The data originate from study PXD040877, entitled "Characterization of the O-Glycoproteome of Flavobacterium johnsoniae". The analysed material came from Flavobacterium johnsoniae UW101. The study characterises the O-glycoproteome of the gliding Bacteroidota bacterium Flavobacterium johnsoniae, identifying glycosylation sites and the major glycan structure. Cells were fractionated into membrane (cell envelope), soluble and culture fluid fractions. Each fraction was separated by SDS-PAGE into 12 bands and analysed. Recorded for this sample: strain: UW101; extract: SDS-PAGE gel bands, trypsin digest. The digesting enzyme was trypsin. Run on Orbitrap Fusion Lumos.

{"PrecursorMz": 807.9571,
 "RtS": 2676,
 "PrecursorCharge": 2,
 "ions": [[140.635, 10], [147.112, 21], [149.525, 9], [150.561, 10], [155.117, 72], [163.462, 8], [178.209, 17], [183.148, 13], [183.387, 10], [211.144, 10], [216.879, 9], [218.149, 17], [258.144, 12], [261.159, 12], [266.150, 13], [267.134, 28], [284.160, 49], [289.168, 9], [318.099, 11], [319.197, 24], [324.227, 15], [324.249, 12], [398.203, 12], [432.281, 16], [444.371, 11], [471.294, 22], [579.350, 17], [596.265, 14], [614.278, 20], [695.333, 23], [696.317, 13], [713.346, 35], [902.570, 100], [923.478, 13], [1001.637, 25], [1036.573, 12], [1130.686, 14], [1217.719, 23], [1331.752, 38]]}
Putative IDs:
  [Delta:H(2)C(2)]-EKNSEVPIIFLTAK	strong, 90%
Modifications: an acetaldehyde adduct on the N-terminus
Calculated mass: 1613.9029 Da
Precursor mass error: -2.0 ppm
Bond coverage: 11 of 13
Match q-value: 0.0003
From protein: Two component transcriptional regulator, winged helix family (Fjoh_3460, A5FEA3)
Species: Flavobacterium johnsoniae
Measured neutral mass: 1613.900 Da
Order taken from the database: E1-K2, P7-I8
Peaks accounted for: 147.112 (y1), 183.148 (internal PI-CO), 211.144 (internal PI), 218.149 (y2), 261.159 (internal IF), 266.150 (b2-H2O), 267.134 (b2-NH3), 284.160 (b2), 319.197 (y3), 324.227 (internal PII), 398.203 (b3), 432.281 (y4), 471.294 (internal PIIF), 579.350 (y5), 596.265 (b5-H2O), 614.278 (b5), 695.333 (b6-H2O), 696.317 (b6-NH3), 713.346 (b6), 902.570 (y8), 923.478 (b8), 1001.637 (y9), 1036.573 (b9), 1130.686 (y10), 1217.719 (y11), 1331.752 (y12)